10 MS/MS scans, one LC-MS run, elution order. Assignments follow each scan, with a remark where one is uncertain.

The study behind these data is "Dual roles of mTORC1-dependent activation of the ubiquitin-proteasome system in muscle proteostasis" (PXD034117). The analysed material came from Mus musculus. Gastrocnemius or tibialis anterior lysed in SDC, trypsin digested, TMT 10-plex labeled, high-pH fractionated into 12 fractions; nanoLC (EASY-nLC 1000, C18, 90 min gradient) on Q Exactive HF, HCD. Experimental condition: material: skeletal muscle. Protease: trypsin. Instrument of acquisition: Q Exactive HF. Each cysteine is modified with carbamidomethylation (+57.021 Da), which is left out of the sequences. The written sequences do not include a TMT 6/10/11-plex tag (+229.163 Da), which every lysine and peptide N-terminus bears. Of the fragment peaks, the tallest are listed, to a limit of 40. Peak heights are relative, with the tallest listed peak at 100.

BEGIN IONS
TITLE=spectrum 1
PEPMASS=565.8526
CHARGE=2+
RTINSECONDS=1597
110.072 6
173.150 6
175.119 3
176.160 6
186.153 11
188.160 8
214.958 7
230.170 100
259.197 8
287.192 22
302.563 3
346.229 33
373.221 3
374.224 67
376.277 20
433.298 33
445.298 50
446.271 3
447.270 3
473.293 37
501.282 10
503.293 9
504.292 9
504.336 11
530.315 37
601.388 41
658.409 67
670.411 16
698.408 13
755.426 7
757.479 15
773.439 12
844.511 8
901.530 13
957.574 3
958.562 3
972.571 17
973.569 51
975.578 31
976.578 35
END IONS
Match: GSVGPAGK
Estimated confidence: almost certain
Modified residues: only the fixed ones; Calculated mass: 1129.6861 Da; Organism: Mus musculus; Stretches of unproven order: none
What each peak is: 230.170 whole tag; 259.197 a1; 287.192 b1; 346.229 a2; 374.224 b2; 376.277 y1; 433.298 y2; 445.298 a3; 473.293 b3; 504.336 y3; 530.315 b4; 601.388 y4; 658.409 y5; 670.411 a6; 698.408 b6; 755.426 b7; 757.479 y6; 844.511 y7

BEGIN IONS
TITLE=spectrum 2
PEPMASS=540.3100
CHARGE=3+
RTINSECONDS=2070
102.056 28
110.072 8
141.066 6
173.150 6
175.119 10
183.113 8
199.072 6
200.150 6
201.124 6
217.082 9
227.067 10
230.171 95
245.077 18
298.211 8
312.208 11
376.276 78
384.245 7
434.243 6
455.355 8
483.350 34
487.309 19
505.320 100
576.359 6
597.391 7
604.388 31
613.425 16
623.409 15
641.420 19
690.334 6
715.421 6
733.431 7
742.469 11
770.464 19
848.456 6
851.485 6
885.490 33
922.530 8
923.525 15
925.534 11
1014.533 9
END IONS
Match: EQ[Deamidated]ERLEVEK
Estimated confidence: about even
Other candidates: EQERLEVEK via the M+1 peak [about even]
A deamidated peptide is hard to tell from a heavier isotope of the unmodified one.
Organism: Mus musculus
What each peak is under the best match: 102.056 imm E; 230.171 whole tag; 376.276 y1; 487.309 y2-H2O; 505.320 y2; 604.388 y3; 715.421 y4-H2O; 733.431 y4

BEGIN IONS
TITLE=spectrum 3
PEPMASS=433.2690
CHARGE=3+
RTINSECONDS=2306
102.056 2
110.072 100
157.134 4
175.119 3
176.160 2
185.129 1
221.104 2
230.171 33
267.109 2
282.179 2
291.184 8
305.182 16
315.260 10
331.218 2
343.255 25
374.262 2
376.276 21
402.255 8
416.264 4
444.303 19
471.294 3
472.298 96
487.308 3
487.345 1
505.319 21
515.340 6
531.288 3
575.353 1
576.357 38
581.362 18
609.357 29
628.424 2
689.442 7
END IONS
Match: LEHLAEK
Estimated confidence: highly likely
Modified residues: only the fixed ones; Calculated mass: 1296.7807 Da; Stretches of unproven order: none
What each peak is: 102.056 imm E; 110.072 imm H; 157.134 internal LA-CO; 185.129 internal LA; 230.171 whole tag; 267.109 internal EH; 305.182 b3(2+); 315.260 a1; 343.255 b1; 376.276 y1; 444.303 a2; 472.298 b2; 487.308 y2-H2O; 505.319 y2; 576.357 y3; 581.362 a3; 609.357 b3; 689.442 y4

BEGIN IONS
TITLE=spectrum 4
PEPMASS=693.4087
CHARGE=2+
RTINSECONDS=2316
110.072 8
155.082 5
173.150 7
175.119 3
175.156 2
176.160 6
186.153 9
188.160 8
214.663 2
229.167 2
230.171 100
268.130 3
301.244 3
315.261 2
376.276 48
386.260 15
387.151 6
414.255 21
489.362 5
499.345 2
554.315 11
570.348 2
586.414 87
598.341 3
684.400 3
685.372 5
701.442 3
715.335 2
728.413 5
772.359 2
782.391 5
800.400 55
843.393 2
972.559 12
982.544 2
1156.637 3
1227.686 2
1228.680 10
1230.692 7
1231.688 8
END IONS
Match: PSPSSDPIK
Estimated confidence: almost certain
Modified residues: only the fixed ones; Calculated mass: 1384.7968 Da; Organism: Mus musculus; Stretches of unproven order: P1-S2, P3-S4
What each peak is: 230.171 whole tag; 376.276 y1; 386.260 a2; 387.151 internal PSSD; 414.255 b2; 489.362 y2; 570.348 a4; 586.414 y3; 598.341 b4; 684.400 precursor-H2O(2+); 685.372 b5; 701.442 y4; 782.391 b6-H2O; 800.400 b6; 972.559 y7

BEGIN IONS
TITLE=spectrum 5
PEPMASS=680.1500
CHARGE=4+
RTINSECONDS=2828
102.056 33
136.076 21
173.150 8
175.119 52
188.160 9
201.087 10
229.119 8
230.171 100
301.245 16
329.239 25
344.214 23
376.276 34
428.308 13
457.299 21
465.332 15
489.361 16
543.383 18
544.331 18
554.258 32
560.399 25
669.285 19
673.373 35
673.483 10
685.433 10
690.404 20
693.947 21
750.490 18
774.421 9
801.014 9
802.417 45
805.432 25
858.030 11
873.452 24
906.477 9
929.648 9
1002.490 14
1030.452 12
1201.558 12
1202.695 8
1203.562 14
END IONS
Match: NLSEEAENTISVDRPVKK via the M+1 peak
Estimated confidence: highly likely
Modified residues: only the fixed ones; Calculated mass: 2715.5375 Da; Organism: Mus musculus; Stretches of unproven order: S11-D13, P15-K17
What each peak is: 102.056 imm E; 230.171 whole tag; 344.214 b1; 376.276 y1; 457.299 b2; 465.332 y4(2+); 543.383 y5(2+); 544.331 b3; 673.373 b4; 685.433 y8-NH3(2+); 693.947 y8(2+); 750.490 y9(2+); 774.421 a5; 801.014 y10(2+); 802.417 b5; 858.030 y11(2+); 873.452 b6; 1002.490 b7

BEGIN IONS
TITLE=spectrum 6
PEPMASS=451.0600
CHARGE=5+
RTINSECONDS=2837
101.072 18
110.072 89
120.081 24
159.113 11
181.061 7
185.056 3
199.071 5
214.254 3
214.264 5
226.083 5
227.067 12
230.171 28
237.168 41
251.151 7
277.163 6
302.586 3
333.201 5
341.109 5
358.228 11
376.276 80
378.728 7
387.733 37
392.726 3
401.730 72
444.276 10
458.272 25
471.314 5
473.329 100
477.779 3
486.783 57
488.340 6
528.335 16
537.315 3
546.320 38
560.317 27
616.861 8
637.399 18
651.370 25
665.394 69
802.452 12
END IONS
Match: QLGHHIGFLSVQDDPK via the M+2 peak
Estimated confidence: almost certain
Modified residues: only the fixed ones; Calculated mass: 2248.2370 Da; Organism: Mus musculus; Stretches of unproven order: S10-D14
What each peak is: 101.072 imm Q; 110.072 imm H; 120.081 imm F; 230.171 whole tag; 237.168 y2(2+); 251.151 internal HI; 333.201 b4(2+); 358.228 b1; 376.276 y1; 392.726 b5-H2O(2+); 401.730 b5(2+); 458.272 b6(2+); 471.314 b2; 473.329 y2; 477.779 b7-H2O(2+); 486.783 b7(2+); 528.335 b3; 560.317 b8(2+); 616.861 b9(2+); 637.399 a4; 651.370 b10-H2O(2+); 665.394 b4; 802.452 b5

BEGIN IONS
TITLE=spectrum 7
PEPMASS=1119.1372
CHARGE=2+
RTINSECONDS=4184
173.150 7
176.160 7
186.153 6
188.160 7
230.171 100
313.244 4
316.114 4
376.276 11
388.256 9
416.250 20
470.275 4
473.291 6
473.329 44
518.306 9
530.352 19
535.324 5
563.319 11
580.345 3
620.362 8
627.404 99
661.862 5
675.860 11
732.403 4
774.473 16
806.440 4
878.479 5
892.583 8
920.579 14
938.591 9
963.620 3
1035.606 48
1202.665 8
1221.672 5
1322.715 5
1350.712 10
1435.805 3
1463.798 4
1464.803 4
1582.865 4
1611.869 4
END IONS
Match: WFKN[Deamidated]GEEIFPGPK
Estimated confidence: almost certain
Modified residues: deamidation on N4; Calculated mass: 2236.2501 Da; Organism: Mus musculus; Stretches of unproven order: G5-E6
What each peak is: 230.171 whole tag; 316.114 internal GEE; 376.276 y1; 388.256 a1; 416.250 b1; 473.291 internal KN[Deamidated]; 473.329 y2; 530.352 y3; 535.324 a2; 563.319 b2; 620.362 internal FKN[Deamidated]; 627.404 y4; 675.860 b7(2+); 732.403 b8(2+); 774.473 y5; 892.583 a3; 920.579 b3; 1035.606 b4; 1202.665 y9; 1221.672 b6; 1322.715 a7; 1350.712 b7; 1435.805 a8; 1463.798 b8; 1464.803 b8 iso1

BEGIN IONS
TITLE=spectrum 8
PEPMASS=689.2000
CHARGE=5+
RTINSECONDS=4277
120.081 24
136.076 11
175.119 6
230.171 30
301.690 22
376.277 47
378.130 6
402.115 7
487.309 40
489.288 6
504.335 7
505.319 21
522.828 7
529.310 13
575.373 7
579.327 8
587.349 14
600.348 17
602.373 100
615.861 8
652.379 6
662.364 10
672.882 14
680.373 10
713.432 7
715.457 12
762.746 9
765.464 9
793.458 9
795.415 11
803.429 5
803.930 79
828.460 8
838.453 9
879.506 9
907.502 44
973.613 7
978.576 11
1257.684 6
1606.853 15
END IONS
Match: KATVDAEGNFDPRPVETLNVIIPEK via the M+2 peak
Estimated confidence: highly likely
Modified residues: only the fixed ones; Calculated mass: 3438.9331 Da; Organism: Mus musculus; Stretches of unproven order: K1-D5, F10-D11, P12-T17, L18-N19, V20-I21
What each peak is: 120.081 imm F; 230.171 whole tag; 301.690 y3(2+); 376.277 y1; 487.309 b5(2+); 505.319 y2; 522.828 b6(2+); 579.327 internal PRPVE; 587.349 b7(2+); 602.373 y3; 615.861 b8(2+); 672.882 b9(2+); 680.373 internal PRPVET; 715.457 y4; 762.746 b17(3+); 795.415 b11-NH3(2+); 803.930 b11(2+); 838.453 b19(3+); 973.613 b5; 1606.853 b11

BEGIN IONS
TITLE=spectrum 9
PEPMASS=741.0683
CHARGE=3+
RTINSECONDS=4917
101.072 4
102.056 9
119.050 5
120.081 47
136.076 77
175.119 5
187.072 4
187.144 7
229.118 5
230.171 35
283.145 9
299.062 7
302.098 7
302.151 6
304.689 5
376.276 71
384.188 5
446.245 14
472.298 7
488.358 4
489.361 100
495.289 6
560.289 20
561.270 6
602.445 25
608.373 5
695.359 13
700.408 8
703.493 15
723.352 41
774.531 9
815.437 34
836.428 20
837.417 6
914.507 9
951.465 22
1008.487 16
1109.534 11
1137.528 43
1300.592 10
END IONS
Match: TDNYIN[Deamidated]GEYFATIIK
Estimated confidence: almost certain
Modified residues: deamidation on N6; Calculated mass: 2220.1720 Da; Organism: Mus musculus; Stretches of unproven order: T1-D2, I5-N6
What each peak is: 102.056 imm E; 120.081 imm F; 136.076 imm Y; 187.072 internal GE; 229.118 internal IN[Deamidated]; 230.171 whole tag; 302.098 internal N[Deamidated]GE; 376.276 y1; 446.245 b2; 489.361 y2; 560.289 b3; 602.445 y3; 695.359 a4; 703.493 y4; 723.352 b4; 774.531 y5; 951.465 b6; 1008.487 b7; 1109.534 a8; 1137.528 b8; 1300.592 b9

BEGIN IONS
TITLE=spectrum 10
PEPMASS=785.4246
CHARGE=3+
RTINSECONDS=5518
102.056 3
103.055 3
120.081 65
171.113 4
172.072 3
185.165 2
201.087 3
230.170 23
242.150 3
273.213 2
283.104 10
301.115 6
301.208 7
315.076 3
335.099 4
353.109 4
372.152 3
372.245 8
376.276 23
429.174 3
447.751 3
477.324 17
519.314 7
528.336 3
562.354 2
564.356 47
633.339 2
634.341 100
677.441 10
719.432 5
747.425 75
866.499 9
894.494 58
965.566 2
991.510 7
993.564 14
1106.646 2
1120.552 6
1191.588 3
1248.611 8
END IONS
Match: AAFDIFVLGAED[Dehydrated]GCISTK
Estimated confidence: about even
What each peak is: 102.056 imm E; 120.081 imm F; 171.113 internal LG; 201.087 internal AE; 230.170 whole tag; 242.150 internal LGA; 273.213 a1; 301.208 b1; 315.076 internal D[Dehydrated]GC; 372.245 b2; 376.276 y1; 447.751 y6(2+); 477.324 y2; 519.314 b3; 564.356 y3; 634.341 b4; 677.441 y4; 719.432 a5; 747.425 b5; 866.499 a6; 894.494 b6; 965.566 a7; 991.510 y7; 993.564 b7; 1106.646 b8; 1120.552 y8; 1191.588 y9; 1248.611 y10